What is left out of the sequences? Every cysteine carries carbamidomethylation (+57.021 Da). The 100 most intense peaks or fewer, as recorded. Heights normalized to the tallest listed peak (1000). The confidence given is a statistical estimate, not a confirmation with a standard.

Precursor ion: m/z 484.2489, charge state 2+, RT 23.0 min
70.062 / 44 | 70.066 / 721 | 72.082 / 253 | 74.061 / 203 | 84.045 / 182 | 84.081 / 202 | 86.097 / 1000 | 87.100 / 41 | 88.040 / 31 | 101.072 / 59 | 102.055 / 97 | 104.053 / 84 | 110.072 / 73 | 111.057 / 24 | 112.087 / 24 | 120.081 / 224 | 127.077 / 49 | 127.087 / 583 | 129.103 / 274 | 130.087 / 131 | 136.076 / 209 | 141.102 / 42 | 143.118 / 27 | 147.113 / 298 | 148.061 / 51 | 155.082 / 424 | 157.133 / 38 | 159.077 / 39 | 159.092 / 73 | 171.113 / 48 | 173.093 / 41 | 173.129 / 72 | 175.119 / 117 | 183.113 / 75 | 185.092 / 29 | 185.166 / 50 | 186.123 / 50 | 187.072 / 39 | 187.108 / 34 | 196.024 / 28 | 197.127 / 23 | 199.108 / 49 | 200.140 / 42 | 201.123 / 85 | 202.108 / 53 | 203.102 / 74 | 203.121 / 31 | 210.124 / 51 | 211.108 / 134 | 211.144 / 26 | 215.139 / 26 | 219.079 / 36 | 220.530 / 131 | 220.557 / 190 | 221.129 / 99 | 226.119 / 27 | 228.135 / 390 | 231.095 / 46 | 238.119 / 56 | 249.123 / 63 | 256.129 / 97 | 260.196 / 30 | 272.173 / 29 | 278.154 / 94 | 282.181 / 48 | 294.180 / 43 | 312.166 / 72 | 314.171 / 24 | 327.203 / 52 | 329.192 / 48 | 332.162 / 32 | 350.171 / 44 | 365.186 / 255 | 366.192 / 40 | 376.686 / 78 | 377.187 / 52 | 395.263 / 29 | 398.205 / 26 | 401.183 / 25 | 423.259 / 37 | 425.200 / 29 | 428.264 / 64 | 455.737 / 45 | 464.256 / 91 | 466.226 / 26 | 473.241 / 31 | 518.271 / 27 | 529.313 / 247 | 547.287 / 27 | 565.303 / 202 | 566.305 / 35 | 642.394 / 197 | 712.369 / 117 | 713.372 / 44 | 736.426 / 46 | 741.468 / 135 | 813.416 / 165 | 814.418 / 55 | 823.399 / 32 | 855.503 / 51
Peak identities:
  147.113 y1 +K
  278.154 y2 +M
  365.186 y3 +S
  464.256 y4 +V
  565.303 y5 +T
  712.369 y6 +F
  813.416 y7 +T
  455.737 y8(2+) +P
  155.082 b2 +GP
  256.129 b3 +T
  129.103 y1-18
  130.087 y1-17
  547.287 y5-18
  398.205 y7-18(2+)
  238.119 b3-18
  127.087 a2
  228.135 a3
  171.113 internal-PT-28
  173.129 internal-TV-28
  183.113 internal-TV-18
  187.108 internal-VS
  199.108 internal-PT
  201.123 internal-TV
  219.079 internal-SM
  221.129 internal-TF-28
  249.123 internal-TF
  332.162 internal-TFT-18
  350.171 internal-TFT
  70.066 immonium P
  72.082 immonium V
  74.061 immonium T
  84.081 immonium K-17
  104.053 immonium M
  120.081 immonium F
  366.192 y3 iso1
  566.305 y5 iso1
  713.372 y6 iso1
  814.418 y7 iso1
ID: GPTFTVSMK
ID confidence: 99%
Mods: none
Formula: C43H70N10O13S
Theoretical neutral mass: 966.4845 Da
Mass error: -1.2 ppm
Bond coverage: 8 of 8
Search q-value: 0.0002
Neutral mass: 966.483 Da
Residues the ladder does not order: none

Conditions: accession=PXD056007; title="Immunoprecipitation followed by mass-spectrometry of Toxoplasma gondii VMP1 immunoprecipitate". The analysed material came from Toxoplasma gondii RH. Proteins were cut into peptides with trypsin. Data were collected with HCD fragmentation on Q Exactive HF.